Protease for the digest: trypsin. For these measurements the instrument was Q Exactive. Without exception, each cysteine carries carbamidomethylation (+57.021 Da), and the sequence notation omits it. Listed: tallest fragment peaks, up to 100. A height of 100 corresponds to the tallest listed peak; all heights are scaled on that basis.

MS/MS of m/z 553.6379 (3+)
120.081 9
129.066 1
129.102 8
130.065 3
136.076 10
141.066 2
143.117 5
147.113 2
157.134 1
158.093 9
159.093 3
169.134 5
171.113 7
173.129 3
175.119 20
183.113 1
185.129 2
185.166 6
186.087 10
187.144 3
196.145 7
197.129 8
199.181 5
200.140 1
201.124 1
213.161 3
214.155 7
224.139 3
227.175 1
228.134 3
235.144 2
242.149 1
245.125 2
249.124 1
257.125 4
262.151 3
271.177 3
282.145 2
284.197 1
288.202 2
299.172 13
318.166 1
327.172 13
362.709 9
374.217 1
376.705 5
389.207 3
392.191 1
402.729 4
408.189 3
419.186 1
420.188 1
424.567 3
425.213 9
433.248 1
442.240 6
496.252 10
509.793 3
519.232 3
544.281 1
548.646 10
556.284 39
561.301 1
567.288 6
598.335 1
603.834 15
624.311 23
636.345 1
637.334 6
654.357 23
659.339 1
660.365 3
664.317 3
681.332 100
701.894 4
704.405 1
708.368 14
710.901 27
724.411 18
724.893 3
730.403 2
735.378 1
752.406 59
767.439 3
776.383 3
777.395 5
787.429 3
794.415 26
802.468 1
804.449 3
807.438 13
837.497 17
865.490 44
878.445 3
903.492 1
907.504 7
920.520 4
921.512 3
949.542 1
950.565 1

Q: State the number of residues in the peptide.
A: 17 residues.

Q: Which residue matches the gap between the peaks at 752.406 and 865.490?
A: The peaks are 113.084 apart, matching leucine or isoleucine (L/I) with residue mass 113.084.

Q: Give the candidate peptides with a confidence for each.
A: RLGDGGPVLLGGAAYSR
Conf.: confident, 99%
Other possibilities: none close

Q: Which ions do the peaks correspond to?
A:
m/z 681.332: y(7)
m/z 752.406: b(8)
m/z 865.490: b(9)
m/z 556.284: b(6)
m/z 794.415: y(8)
m/z 624.311: y(6)
m/z 175.119: y(1)
m/z 724.411: a(8)
m/z 837.497: a(9)
m/z 299.172: internal-LGGA
m/z 327.172: b(7)++
m/z 496.252: y(4)
m/z 136.076: Imm-Y
m/z 186.087: internal-GGA
m/z 158.093: y(1)-NH3
m/z 425.213: y(3)
m/z 197.129: internal-PV
m/z 907.504: y(9)
m/z 171.113: internal-LG
m/z 185.166: internal-VL-CO
m/z 567.288: y(5)
m/z 442.240: b(4)
m/z 169.134: internal-PV-CO
m/z 376.705: b(8)++
m/z 777.395: y(8)-NH3
m/z 143.117: internal-LG-CO
m/z 199.181: internal-LL-CO
m/z 257.125: internal-GGAA
m/z 228.134: internal-LGG
m/z 509.793: b(11)-NH3++
m/z 262.151: y(2)
m/z 408.189: y(3)-NH3
m/z 213.161: internal-VL
m/z 245.125: y(2)-NH3
m/z 284.197: internal-LLG
m/z 129.066: internal-GA
m/z 227.175: internal-LL
m/z 735.378: b(8)-NH3
m/z 318.166: b(7)-H2O++
m/z 433.248: b(9)++

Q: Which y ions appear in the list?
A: y1, y2, y3, y4, y5, y6, y7, y8 and y9.

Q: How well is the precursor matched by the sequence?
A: Expected m/z 553.6373; deviation +1.1 ppm.